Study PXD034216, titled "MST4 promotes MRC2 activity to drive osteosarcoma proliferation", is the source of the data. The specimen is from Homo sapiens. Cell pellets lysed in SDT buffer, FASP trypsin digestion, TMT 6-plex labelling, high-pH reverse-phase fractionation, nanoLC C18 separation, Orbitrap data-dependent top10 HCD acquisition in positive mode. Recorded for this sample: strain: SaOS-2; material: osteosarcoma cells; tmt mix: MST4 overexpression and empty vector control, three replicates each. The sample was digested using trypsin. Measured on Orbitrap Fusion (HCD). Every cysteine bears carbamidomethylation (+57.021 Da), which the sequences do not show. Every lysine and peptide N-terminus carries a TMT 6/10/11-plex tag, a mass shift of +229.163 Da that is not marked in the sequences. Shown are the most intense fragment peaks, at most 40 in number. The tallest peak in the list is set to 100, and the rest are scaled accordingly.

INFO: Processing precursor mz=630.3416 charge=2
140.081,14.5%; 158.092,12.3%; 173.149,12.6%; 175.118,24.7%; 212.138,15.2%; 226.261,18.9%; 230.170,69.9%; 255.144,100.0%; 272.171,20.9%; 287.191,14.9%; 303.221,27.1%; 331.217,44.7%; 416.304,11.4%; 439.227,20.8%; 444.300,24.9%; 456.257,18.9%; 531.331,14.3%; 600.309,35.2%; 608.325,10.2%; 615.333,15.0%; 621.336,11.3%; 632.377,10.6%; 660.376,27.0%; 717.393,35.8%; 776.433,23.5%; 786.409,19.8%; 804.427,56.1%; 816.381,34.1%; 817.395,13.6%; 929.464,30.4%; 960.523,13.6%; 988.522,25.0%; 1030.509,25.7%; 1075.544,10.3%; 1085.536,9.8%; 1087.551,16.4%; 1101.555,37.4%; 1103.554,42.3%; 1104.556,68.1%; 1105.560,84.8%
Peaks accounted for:
y1: 175.118
y2: 272.171
y4: 456.257
y6: 600.309
y8: 816.381
y9: 929.464
b1: 331.217
b2: 444.300
b3: 531.331
b4: 660.376
b5: 717.393
b6: 804.427
b8: 988.522
y1-NH3: 158.092
y2-NH3: 255.144
y4-NH3: 439.227
b6-H2O: 786.409
a1: 303.221
a2: 416.304
a4: 632.377
a6: 776.433
a8: 960.523
precursor-H2O^2+: 621.336
cleaved tag: 230.170
Assignment: TISEGSPSPR
Confidence: secure, 99%
Alternatives: none found
Modified residues: only the fixed ones; Molecular formula: C50[13C]4H91N14[15N]O19; Share of listed intensity explained: 63%; Protein match: Arylsulfatase B (ARSB, P15848); Residues: 379-388; Residues whose order the peaks leave open: P7-S8